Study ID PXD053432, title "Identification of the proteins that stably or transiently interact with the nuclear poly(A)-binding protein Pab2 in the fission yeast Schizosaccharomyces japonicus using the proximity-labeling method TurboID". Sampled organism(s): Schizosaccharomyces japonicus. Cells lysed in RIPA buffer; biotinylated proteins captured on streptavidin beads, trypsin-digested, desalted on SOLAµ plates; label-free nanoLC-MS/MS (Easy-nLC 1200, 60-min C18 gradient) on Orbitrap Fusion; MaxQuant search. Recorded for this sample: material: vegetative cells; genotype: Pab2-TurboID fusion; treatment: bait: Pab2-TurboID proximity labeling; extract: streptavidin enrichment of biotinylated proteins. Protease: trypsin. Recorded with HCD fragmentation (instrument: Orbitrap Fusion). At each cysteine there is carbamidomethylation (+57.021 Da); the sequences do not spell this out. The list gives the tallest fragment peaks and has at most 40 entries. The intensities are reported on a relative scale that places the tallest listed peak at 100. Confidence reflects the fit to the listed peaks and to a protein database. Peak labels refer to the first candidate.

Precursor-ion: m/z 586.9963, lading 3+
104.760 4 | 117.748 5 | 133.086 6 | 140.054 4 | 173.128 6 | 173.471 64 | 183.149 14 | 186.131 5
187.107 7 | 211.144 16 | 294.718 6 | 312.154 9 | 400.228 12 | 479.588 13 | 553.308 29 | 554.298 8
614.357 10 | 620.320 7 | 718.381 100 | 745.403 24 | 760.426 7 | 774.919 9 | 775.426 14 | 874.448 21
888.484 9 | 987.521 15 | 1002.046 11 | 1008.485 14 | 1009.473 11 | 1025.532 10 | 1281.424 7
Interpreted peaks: a2 (183.15), b2 (211.14), internal PVD (312.15), y10-NH3^2+ (554.30), y11^2+ (620.32), y13^2+ (718.38), y7 (760.43), y14^2+ (774.92), y14^2+ isotope (775.43), y8 (888.48), y9 (1025.53)
Match: LPIPVDVHQATAEQLK (confidence 90%)
PTMs: none
Elemental formula: C79H131N21O24
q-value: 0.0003
Protein: U3 snoRNP-associated protein Cic1/Utp30 family protein (SJAG_01420, B6JXV7)
Location: 155-170
Species: Schizosaccharomyces japonicus
Neutral mass: 1757.967 Da
Residues whose order the peaks leave open: L1-P2, P4-V5, D6-V7, A10-K16